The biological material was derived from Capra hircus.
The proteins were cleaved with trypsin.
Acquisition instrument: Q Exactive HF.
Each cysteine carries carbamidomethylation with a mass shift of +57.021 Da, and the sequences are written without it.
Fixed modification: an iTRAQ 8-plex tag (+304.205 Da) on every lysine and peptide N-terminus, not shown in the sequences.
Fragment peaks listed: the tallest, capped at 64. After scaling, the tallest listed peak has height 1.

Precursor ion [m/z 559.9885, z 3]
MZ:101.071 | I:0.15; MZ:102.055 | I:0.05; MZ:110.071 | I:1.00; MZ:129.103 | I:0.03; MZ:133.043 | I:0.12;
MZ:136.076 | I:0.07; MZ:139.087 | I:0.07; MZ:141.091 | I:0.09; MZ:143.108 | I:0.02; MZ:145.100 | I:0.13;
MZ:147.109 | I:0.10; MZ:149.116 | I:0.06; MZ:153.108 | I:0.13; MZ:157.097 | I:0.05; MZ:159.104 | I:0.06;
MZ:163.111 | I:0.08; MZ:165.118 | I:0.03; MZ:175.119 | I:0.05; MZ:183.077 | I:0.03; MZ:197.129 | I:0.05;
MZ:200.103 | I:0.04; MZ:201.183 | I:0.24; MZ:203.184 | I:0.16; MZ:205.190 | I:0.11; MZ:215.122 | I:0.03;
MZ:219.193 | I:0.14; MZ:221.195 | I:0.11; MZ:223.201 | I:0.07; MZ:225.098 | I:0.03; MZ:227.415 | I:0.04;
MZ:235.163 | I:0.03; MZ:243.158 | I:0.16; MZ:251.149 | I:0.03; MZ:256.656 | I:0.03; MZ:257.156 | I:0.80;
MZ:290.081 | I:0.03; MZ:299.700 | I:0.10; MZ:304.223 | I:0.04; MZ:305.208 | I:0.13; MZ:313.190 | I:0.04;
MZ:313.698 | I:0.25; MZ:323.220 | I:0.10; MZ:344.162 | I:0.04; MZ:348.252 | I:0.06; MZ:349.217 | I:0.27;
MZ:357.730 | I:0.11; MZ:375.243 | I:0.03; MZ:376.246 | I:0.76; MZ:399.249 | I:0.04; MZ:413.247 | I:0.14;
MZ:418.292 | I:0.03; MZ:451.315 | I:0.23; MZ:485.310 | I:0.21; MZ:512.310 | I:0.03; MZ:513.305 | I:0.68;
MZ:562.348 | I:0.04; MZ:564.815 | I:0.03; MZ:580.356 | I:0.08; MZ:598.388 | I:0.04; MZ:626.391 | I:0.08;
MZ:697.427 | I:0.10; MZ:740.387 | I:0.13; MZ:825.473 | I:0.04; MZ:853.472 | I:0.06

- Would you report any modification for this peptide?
  No, none to report.

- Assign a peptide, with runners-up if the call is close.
    AHIAQLCEK, probability 0.99

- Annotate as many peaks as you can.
  110.07: H immonium
257.16: b2++
376.25: b1
513.31: b2
349.22: b4++
313.70: b3++
451.32: y1
485.31: a2
101.07: Q immonium
413.25: b5++
305.21: intact tag
740.39: y3
133.04: C(cam) immonium
697.43: b4
580.36: y2
626.39: b3
853.47: y4
348.25: a1
102.06: E immonium
598.39: a3
825.47: b5
562.35: y2-H2O
200.10: internal AQ
290.08: internal CE
251.15: internal HI

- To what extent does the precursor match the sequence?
  The mass error is -3.4 ppm, as the calculated m/z is 559.9904.

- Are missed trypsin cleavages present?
  No.

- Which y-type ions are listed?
  y1, y2, y3 and y4.